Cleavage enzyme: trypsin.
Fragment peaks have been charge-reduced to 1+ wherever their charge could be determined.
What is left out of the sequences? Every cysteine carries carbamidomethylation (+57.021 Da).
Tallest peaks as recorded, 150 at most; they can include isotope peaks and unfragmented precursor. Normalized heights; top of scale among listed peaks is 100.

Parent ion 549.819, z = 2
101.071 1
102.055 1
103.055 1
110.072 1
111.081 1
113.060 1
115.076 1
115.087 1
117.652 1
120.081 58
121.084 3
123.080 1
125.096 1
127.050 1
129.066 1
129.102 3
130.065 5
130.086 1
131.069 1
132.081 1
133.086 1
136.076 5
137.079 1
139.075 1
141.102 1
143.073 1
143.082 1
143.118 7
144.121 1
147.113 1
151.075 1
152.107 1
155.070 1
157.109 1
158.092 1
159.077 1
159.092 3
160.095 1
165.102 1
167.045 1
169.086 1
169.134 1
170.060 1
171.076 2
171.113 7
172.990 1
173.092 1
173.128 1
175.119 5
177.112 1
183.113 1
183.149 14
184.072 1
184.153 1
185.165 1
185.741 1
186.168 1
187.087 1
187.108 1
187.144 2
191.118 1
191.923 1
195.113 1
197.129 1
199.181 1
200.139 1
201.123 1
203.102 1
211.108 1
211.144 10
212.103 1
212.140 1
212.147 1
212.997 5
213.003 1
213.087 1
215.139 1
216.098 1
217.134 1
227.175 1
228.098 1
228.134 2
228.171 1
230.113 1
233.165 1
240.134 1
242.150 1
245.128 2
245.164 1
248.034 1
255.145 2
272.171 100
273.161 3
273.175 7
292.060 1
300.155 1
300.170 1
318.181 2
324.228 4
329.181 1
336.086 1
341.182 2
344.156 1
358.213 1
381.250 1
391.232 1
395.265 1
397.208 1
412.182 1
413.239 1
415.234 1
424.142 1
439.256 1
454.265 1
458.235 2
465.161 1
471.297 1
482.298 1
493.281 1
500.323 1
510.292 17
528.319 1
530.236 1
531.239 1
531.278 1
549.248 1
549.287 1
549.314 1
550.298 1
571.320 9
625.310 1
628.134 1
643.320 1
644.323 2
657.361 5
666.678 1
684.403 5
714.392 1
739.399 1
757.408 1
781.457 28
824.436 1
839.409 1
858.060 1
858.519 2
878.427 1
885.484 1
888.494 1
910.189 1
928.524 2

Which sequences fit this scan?
#1 GLFPILADPR | 99%

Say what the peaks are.
y1 175.119, y2 272.171, y4 458.235, y5 571.320, y6 684.403, y7 781.457, y7^2 391.232, y8 928.524, b2 171.113, b3 318.181, b4 415.234, b5 528.319, y1-H2O 157.109, y1-NH3 158.092, y2-NH3 255.145, b3-H2O 300.170, a2 143.118, a5 500.323, internal-PI-CO 183.149, internal-IL-CO 199.181, internal-PI 211.144, internal-DP 213.087, internal-FP-CO 217.134, internal-IL 227.175, internal-FP 245.128, internal-LAD 300.155, internal-PIL 324.228, internal-LFP 358.213, internal-PILA 395.265, internal-LADP 397.208, internal-ILAD 413.239, internal-LFPI 471.297, internal-PILAD 510.292, imm(F) 120.081, imm(F) isotope 121.084, a2 isotope 144.121, internal-PI-CO isotope 184.153, internal-PI isotope 212.147, y2 isotope 273.175